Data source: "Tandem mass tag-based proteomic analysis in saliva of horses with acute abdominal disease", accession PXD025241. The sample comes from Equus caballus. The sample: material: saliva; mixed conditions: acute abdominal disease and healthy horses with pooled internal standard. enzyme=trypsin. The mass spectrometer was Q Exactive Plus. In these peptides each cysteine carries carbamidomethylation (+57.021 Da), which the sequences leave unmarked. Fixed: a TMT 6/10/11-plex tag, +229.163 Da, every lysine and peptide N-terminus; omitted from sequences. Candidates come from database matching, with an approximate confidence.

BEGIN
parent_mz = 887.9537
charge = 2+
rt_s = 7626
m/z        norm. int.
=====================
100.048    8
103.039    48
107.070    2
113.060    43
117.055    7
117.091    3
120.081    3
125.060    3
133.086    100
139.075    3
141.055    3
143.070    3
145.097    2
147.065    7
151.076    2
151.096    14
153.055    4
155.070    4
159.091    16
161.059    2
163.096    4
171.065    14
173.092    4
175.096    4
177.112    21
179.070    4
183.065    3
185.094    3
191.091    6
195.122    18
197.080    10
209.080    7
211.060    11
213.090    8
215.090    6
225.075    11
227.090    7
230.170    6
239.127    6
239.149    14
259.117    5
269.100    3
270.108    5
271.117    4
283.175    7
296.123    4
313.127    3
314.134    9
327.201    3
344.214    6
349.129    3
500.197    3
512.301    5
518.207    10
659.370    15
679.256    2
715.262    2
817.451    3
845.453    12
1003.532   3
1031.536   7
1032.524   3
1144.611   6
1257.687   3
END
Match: NPAFWWLIPDTAD
Estimated confidence: fairly confident, 85%
Close rivals: none of these (doubtful, 15%)
Modifications: only the fixed ones
Chemical formula: C83[13C]4H120N17[15N]O22
Matched intensity: 17%
Bond coverage: 7 of 12
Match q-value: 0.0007
Neutral mass: 1773.893 Da
Stretches of unproven order: P2-A3, P9-D13
Identified fragments: imm W 159.091, b4 659.370, b5 845.453, y5 518.207, b6 1031.536, b1 344.214, b7 1144.611, cleaved tag 230.170, b3 512.301, y5-18 500.197, a5 817.451, imm F 120.081, b8 1257.687, a6 1003.532